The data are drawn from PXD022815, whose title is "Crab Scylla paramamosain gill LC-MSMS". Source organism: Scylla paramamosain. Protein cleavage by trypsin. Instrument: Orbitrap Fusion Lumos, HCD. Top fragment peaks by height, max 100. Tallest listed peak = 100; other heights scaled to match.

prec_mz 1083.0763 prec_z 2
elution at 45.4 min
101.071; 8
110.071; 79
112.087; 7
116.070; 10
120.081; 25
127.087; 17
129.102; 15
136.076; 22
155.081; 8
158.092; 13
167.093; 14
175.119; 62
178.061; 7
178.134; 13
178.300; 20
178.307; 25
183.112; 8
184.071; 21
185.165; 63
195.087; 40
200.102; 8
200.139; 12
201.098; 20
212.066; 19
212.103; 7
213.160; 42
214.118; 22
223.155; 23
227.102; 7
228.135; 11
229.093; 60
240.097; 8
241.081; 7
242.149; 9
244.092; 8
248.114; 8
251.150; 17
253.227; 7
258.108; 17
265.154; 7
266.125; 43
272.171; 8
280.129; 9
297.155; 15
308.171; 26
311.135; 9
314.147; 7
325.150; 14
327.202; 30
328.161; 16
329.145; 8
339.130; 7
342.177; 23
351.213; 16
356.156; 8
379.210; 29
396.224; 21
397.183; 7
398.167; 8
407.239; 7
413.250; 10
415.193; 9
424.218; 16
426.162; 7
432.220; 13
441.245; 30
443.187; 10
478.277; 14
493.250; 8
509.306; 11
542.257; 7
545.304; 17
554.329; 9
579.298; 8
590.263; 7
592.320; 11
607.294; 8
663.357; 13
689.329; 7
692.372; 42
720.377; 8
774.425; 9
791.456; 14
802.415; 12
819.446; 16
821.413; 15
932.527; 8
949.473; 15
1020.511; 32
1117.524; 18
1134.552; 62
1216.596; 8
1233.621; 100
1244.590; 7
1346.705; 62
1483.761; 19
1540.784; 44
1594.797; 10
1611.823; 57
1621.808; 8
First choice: LVNNIAGHIVNAQEFLQER
Certainty: secure
Molecular formula: C95H153N29O29
Error: -0.4 ppm
Cleavages seen: 16 of 18
Protein match: Catalase (O3P69_008712, D0EVW7)
Species: Scylla paramamosain
Precursor neutral mass: 2164.138 Da
Matched peaks: 175.12 -> y1; 432.22 -> y3; 545.30 -> y4; 692.37 -> y5; 821.41 -> y6; 949.47 -> y7; 1020.51 -> y8; 1134.55 -> y9; 1233.62 -> y10; 1346.71 -> y11; 1483.76 -> y12; 1540.78 -> y13; 1611.82 -> y14; 213.16 -> b2; 327.20 -> b3; 441.25 -> b4; 554.33 -> b5; 819.45 -> b8; 932.53 -> b9; 158.09 -> y1-NH3; 415.19 -> y3-NH3; 1117.52 -> y9-NH3; 1216.60 -> y10-NH3; 1594.80 -> y14-NH3; 424.22 -> b4-NH3; 802.42 -> b8-NH3; 185.17 -> a2; 413.25 -> a4; 791.46 -> a8; 167.09 -> int GH-CO; 195.09 -> int GH; 200.10 -> int AQ; 200.14 -> int NI-CO; 201.10 -> int NN-CO; 214.12 -> int VN; 223.16 -> int HI-CO; 228.14 -> int NI; 229.09 -> int NN; 240.10 -> int QE-H2O; 242.15 -> int LQ; 251.15 -> int HI; 258.11 -> int QE; 266.13 -> int AGH; 308.17 -> int GHI; 311.14 -> int AQE-H2O; 314.15 -> int NAQ; 328.16 -> int VNN; 329.15 -> int AQE; 342.18 -> int NNI; 379.21 -> int IAGH; 407.24 -> int GHIV; 443.19 -> int NAQE; 101.07 -> immonium Q; 110.07 -> immonium H; 112.09 -> immonium R-NH3; 120.08 -> immonium F